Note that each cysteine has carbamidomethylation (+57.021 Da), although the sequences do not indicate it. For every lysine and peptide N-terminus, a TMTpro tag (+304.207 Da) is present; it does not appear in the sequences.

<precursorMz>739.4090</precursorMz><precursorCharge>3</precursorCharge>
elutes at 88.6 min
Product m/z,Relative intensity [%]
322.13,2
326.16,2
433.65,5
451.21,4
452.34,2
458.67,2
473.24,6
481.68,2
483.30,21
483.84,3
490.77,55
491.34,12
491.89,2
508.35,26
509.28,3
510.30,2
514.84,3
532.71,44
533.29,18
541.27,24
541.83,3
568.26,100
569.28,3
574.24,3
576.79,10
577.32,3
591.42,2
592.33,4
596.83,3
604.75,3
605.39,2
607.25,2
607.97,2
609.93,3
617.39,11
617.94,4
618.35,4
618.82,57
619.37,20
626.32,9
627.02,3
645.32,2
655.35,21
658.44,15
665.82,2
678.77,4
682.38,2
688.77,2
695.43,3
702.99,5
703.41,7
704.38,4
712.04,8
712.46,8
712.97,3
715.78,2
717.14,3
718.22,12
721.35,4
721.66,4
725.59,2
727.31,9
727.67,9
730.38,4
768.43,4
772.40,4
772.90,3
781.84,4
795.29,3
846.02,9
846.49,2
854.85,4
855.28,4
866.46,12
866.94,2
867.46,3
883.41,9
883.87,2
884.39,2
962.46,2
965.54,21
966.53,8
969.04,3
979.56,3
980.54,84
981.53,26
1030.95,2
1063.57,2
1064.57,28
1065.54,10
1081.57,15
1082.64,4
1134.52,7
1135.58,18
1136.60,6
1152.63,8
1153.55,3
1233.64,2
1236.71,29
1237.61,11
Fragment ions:
| m/z | ion |
|---|---|
| 451.21 | y(1) +K |
| 508.35 | y(2) +G |
| 655.35 | y(3) +M(ox) |
| 768.43 | y(4) +L |
| 980.54 | y(6) +PD |
| 490.77 | y(6)^2 |
| 1081.57 | y(7) +T |
| 541.27 | y(7)^2 |
| 1152.63 | y(8) +A |
| 576.79 | y(8)^2 |
| 626.32 | y(9)^2 +V |
| 533.29 | b(2) +LD |
| 866.46 | b(5) +FDA |
| 965.54 | b(6) +V |
| 483.30 | b(6)^2 |
| 1064.57 | b(7) +V |
| 532.71 | b(7)^2 |
| 1135.58 | b(8) +A |
| 568.26 | b(8)^2 |
| 1236.71 | b(9) +T |
| 618.82 | b(9)^2 |
| 491.34 | y(2)-NH3 |
| 617.39 | y(9)-H2O^2 |
| 658.44 | b(10)-H2O^2 |
| 846.02 | b(13)-H2O^2 |
| 883.41 | y(5) or b(14)^2 |
| 509.28 | y(2) M+1 |
| 966.53 | b(6) M+1 |
| 981.53 | y(6) M+1 |
| 1065.54 | b(7) M+1 |
| 1082.64 | y(7) M+1 |
| 1136.60 | b(8) M+1 |
| 1153.55 | y(8) M+1 |
| 1237.61 | b(9) M+1 |
Sequence: LDFDAVVATPDLM(ox)GK
Assignment confidence: 0.99
Not ruled out: none close
PTMs: oxidation on M13; Monoisotopic mass: 2215.2056 Da; Mass error: -0.2 ppm; Matched intensity: 75%; Backbone bonds with an ion: 10 of 14; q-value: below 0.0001; Protein's organism: Streptomyces formicae

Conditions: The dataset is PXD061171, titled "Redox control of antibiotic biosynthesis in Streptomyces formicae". The sample was obtained from Streptomyces formicae. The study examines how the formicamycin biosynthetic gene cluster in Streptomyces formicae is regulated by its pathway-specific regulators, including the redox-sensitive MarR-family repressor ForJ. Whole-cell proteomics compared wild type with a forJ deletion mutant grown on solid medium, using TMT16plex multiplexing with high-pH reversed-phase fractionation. Conditions of this sample: material: whole-cell biomass; medium: SFM agar; time: 5 days growth. The protein sample was treated with trypsin for digestion. Fragmentation by CID; spectra measured on Orbitrap Eclipse. Fragments were measured at unit resolution, so match them within 0.5 m/z.